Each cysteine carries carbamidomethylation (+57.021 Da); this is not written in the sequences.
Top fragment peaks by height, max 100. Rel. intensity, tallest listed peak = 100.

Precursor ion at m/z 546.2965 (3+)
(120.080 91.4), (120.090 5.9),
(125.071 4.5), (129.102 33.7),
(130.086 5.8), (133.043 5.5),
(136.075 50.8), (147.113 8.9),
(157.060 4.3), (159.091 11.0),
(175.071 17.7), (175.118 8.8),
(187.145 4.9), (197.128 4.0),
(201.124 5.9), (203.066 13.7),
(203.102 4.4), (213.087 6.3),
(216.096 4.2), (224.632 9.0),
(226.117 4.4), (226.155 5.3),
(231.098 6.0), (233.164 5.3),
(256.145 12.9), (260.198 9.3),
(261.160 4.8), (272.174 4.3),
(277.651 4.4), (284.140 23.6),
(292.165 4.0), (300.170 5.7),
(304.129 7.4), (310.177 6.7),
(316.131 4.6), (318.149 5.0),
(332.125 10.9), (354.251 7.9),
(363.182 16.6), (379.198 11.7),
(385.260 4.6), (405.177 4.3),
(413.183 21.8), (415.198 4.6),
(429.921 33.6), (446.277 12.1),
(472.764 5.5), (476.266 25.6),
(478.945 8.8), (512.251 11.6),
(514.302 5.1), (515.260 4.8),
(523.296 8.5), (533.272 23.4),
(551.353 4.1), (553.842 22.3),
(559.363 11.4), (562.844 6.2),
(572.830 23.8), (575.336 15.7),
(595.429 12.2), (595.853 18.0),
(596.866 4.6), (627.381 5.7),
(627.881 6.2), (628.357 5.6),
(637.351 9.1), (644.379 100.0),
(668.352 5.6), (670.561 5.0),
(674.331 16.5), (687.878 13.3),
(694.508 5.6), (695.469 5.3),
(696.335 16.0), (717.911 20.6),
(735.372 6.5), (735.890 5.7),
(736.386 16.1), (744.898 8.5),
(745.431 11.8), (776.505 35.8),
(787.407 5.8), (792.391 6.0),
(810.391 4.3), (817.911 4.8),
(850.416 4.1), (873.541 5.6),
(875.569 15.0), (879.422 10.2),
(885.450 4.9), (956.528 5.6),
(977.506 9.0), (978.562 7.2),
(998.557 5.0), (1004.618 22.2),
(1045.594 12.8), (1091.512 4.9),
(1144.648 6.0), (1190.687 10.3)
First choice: DSFPWEVPKKLKY
Confidence in the match: 0.99
Modified residues: none; Calculated monoisotopic mass: 1635.8661 Da; Share of listed intensity explained: 45%; Backbone bonds with an ion: 8 of 12; Organism: Homo sapiens; Precursor neutral mass: 1635.868 Da
Peak annotations: 310.177 [y2] | 551.353 [y4] | 776.505 [y6] | 875.569 [y7] | 1004.618 [y8] | 1190.687 [y9] | 595.853 [y9(2+)] | 644.379 [y10(2+)] | 429.921 [y10(3+)] | 717.911 [y11(2+)] | 478.945 [y11(3+)] | 203.066 [b2] | 292.165 [y2-H2O] | 332.125 [b3-H2O] | 175.071 [a2] | 354.251 [int. PKK] | 413.183 [int. PWE] | 415.198 [int. WEV] | 512.251 [int. PWEV] | 595.429 [int. PKKLK] | 120.080 [Imm-F] | 136.075 [Imm-Y] | 159.091 [Imm-W]

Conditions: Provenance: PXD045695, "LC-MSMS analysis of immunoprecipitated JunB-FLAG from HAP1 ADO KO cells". Sampled organism(s): Homo sapiens. Experimental condition: strain: HAP1; material: cells; genotype: ADO knockout, transfected with JUNB-FLAG plasmid; health: chronic myelogenous leukemia derived cell line; treatment: non-targeting control siRNA; dose: 25 nM siRNA; medium: IMDM; extract: JUNB-FLAG immunoprecipitation (Flag-Trap), Arg-C digest. Data were collected with HCD fragmentation on Orbitrap Eclipse.